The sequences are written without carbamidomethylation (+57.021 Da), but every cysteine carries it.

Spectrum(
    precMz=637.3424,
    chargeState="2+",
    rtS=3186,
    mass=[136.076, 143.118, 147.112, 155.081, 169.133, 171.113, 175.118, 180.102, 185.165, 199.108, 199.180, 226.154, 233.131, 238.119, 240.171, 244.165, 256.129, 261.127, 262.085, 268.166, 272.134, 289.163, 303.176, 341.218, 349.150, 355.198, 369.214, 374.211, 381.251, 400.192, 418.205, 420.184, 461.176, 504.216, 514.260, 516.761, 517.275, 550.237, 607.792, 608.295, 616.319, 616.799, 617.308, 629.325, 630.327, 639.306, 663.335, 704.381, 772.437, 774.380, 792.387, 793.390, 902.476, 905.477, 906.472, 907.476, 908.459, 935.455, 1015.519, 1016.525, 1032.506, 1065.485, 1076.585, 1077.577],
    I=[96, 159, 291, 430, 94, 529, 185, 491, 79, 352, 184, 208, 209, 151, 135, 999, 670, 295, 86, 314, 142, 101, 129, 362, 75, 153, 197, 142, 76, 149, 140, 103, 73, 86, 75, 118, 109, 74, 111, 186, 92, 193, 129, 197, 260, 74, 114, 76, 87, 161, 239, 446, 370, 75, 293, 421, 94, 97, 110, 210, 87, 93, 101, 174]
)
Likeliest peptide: TPGIIYGGAAEPK
Probability correct: 99%
Mods: none | Monoisotopic mass: 1272.6714 Da | Precursor error: -0.9 ppm | Share of listed intensity explained: 40% | Backbone bonds with an ion: 7 of 12 | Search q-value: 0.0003 | Organism: Cupriavidus metallidurans | Neutral mass: 1272.670 Da
Interpreted peaks:
136.08  imm(Y)
147.11  y(1)
171.11  a(2)
199.11  b(2)
226.15  y(2)-18
238.12  b(3)-18
244.17  y(2)
256.13  b(3)
268.17  int. PGI
341.22  a(4)
349.15  int. YGGA
355.20  y(3)-18
369.21  b(4)
381.25  int. PGII
629.33  y(7)
774.38  y(8)-18
792.39  y(8)
905.48  y(9)

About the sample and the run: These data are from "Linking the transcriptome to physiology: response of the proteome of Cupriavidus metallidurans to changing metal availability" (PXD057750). Sample origin: Cupriavidus metallidurans CH34. Sample conditions: medium: Tris-buffered mineral salt medium with sodium gluconate. Digestion was done with trypsin. Fragment spectra were generated by HCD and measured on Orbitrap Exploris 480.